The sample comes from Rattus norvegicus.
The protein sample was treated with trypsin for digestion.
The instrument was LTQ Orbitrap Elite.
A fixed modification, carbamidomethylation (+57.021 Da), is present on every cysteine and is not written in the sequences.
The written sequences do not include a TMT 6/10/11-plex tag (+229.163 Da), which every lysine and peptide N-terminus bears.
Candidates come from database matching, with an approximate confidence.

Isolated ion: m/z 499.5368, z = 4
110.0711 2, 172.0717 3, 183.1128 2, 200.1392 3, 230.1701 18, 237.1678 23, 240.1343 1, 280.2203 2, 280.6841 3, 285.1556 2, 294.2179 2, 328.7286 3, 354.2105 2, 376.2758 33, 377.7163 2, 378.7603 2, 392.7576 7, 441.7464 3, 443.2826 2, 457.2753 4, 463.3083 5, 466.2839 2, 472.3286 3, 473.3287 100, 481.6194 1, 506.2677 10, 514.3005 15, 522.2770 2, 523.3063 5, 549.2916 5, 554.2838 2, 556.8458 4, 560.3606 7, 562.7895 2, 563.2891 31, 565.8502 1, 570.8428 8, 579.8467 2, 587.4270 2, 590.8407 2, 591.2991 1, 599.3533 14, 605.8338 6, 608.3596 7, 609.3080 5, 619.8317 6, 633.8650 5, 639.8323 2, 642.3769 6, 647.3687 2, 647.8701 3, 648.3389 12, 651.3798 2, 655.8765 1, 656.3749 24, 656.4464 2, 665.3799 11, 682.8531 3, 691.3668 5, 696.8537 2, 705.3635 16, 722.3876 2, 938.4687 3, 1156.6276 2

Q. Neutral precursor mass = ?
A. It comes to 1994.118 Da, via (m/z − 1.00728) × 4.

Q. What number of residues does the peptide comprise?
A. 11 residues in total.

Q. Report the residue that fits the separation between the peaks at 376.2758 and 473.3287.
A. Here the gap is 97.0529, a match for proline (P) with its residue mass of 97.0528.

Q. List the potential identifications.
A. KS(+79.97)QENLGNLPK
Estimated probability: 99%

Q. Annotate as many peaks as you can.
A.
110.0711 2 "?", 172.0717 3 "int. GN", 183.1128 2 "?", 200.1392 3 "?", 230.1701 18 "cleaved tag", 237.1678 23 "y(2)++", 240.1343 1 "?", 280.2203 2 "?", 280.6841 3 "?", 285.1556 2 "int. NLG", 294.2179 2 "b(1)++", 328.7286 3 "b(2)-H3PO4++", 354.2105 2 "?", 376.2758 33 "y(1)+", 377.7163 2 "b(2)++", 378.7603 2 "?", 392.7576 7 "b(3)-H3PO4++", 441.7464 3 "b(3)++", 443.2826 2 "?", 457.2753 4 "b(4)-H3PO4++", 463.3083 5 "?", 466.2839 2 "?", 472.3286 3 "?", 473.3287 100 "y(2)+", 481.6194 1 "?", 506.2677 10 "b(4)++", 514.3005 15 "b(5)-H3PO4++", 522.2770 2 "?", 523.3063 5 "?", 549.2916 5 "?", 554.2838 2 "b(5)-H2O++", 556.8458 4 "?", 560.3606 7 "?", 562.7895 2 "?", 563.2891 31 "b(5)++", 565.8502 1 "?", 570.8428 8 "b(6)-H3PO4++", 579.8467 2 "?", 587.4270 2 "b(1)+", 590.8407 2 "?", 591.2991 1 "?", 599.3533 14 "b(7)-H3PO4++", 605.8338 6 "?", 608.3596 7 "?", 609.3080 5 "?", 619.8317 6 "b(6)++", 633.8650 5 "?", 639.8323 2 "b(7)-NH3++", 642.3769 6 "?", 647.3687 2 "?", 647.8701 3 "?", 648.3389 12 "b(7)++", 651.3798 2 "?", 655.8765 1 "?", 656.3749 24 "b(8)-H3PO4++", 656.4464 2 "b(2)-H3PO4+", 665.3799 11 "?", 682.8531 3 "?", 691.3668 5 "?", 696.8537 2 "b(8)-NH3++", 705.3635 16 "b(8)++", 722.3876 2 "?", 938.4687 3 "?", 1156.6276 2 "?"

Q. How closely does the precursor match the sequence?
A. Calculated m/z 499.5365 implies an error of +0.5 ppm.

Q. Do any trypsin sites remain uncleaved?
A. It contains 1, located after K1.

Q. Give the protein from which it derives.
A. Protein FAM234A (Fam234a, Q5M7W6), residues 20 to 30; number of other genes with the same peptide: 1.

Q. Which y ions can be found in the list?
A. y1 and y2.